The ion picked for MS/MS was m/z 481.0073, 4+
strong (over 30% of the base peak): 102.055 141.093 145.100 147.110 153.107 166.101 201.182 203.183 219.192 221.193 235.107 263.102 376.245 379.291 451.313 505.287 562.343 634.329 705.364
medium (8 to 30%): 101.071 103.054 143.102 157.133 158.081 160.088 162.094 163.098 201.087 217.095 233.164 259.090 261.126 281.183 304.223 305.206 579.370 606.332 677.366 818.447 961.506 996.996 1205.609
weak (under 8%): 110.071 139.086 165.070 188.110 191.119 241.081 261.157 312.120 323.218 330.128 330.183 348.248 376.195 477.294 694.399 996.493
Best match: [iTRAQ8plex]-AEEALFDFDQK[iTRAQ8plex] (confidence 99%)
Mods: an iTRAQ 8-plex tag on the N-terminus and an iTRAQ 8-plex tag on K11; Precursor mass error: -4.6 ppm; Share of listed intensity explained: 40%; Observed mass: 1920.000 Da
Peak annotations:
y1 451.313
y2 579.370
y3 694.399
b1 376.245
b2 505.287
b3 634.329
b4 705.364
b5 818.447
y2-NH3 562.343
y3-NH3 677.366
a1 348.248
a2 477.294
a3 606.332
int(EEA) 330.128
imm(Q) 101.071
imm(E) 102.055

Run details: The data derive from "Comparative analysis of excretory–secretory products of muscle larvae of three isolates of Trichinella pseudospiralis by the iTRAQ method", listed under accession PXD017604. The sample under study is from Trichinella pseudospiralis. The sample: material: excretory-secretory products of muscle larvae; time: muscle larva stage; isolates mixed: USA, Australia, Russia (2 channels each). The proteins had been digested by trypsin. Tandem mass spectra were obtained on Q Exactive.